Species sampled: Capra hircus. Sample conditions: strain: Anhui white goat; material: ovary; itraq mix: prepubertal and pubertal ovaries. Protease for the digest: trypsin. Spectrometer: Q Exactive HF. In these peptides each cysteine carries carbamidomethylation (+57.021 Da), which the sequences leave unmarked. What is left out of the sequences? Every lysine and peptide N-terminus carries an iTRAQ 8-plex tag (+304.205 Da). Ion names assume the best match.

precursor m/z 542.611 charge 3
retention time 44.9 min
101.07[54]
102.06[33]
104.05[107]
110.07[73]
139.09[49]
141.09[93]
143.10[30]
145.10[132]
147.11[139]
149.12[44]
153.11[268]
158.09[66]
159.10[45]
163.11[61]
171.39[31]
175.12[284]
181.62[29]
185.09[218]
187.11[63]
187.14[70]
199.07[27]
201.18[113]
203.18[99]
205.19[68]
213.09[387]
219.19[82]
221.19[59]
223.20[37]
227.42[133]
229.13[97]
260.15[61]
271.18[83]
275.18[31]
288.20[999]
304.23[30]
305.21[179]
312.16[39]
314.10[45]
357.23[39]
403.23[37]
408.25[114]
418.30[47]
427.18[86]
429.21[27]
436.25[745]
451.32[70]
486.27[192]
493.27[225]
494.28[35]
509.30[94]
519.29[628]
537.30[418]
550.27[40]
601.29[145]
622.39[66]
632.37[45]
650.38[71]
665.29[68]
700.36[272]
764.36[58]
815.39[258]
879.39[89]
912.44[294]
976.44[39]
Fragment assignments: immonium M 104.05 | y1-NH3 158.09 | y1 175.12 | PD-CO internal 185.09 | PD internal 213.09 | y2-NH3 271.18 | y2 288.20 | PDV internal 312.16 | y3 403.23 | PDVD internal 427.18 | b1 436.25 | y4-CH4SO 486.27 | a2 509.30 | b2-H2O 519.29 | b2 537.30 | y4 550.27 | y5-CH4SO 601.29 | a3 622.39 | b3-H2O 632.37 | b3 650.38 | y5 665.29 | y6-CH4SO 700.36 | y6 764.36 | y7-CH4SO 815.39 | y7 879.39 | y8-CH4SO 912.44 | y8 976.44
Suggested sequence: MTLPDVDM(ox)DLR
Est. probability: 99%
Mods: oxidation on M8 | Elemental formula: C61[13C]7H116N17[15N]O23S2 | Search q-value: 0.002 | Precursor neutral mass: 1624.811 Da | Stretches of unproven order: none